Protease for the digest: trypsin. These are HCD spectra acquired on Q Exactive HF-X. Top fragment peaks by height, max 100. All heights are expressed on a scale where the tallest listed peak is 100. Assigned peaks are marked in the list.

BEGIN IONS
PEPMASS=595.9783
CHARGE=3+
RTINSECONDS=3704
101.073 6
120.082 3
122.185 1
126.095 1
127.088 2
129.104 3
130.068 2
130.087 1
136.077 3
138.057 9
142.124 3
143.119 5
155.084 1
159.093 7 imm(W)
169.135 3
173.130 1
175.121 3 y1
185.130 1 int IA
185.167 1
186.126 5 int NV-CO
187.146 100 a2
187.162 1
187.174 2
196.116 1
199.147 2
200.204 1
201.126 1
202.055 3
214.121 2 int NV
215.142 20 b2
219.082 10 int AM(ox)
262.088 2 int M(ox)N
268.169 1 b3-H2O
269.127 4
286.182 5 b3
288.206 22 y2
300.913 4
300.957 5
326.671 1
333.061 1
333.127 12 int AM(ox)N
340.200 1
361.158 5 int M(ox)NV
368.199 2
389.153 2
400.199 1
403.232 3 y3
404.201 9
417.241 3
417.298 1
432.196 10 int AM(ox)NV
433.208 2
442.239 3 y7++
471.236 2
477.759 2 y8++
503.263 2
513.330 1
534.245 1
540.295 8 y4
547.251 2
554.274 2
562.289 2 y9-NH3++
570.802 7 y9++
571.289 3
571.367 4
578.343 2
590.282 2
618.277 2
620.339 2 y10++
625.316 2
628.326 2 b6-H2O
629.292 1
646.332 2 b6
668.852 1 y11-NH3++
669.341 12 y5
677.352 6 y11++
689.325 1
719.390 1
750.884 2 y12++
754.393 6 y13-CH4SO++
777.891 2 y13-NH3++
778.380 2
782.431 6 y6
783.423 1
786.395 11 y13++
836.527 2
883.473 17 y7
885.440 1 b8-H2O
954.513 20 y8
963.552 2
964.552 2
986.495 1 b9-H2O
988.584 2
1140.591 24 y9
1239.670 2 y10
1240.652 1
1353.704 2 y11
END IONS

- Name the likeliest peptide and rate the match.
  TIAM(ox)NVWATIEHDLR (0.99)

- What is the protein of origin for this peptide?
  GTP pyrophosphokinase family protein (KII88_01255, A0AB35FXC3, Leuconostoc gelidum), residues 142 to 156 (shared; other genes: 2).

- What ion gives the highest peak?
  The annotation at m/z 187.146 is a2, which stands for the first 2 residues (TI), charge 1+, minus CO.

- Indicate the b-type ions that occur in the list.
  b2, b3 and b6.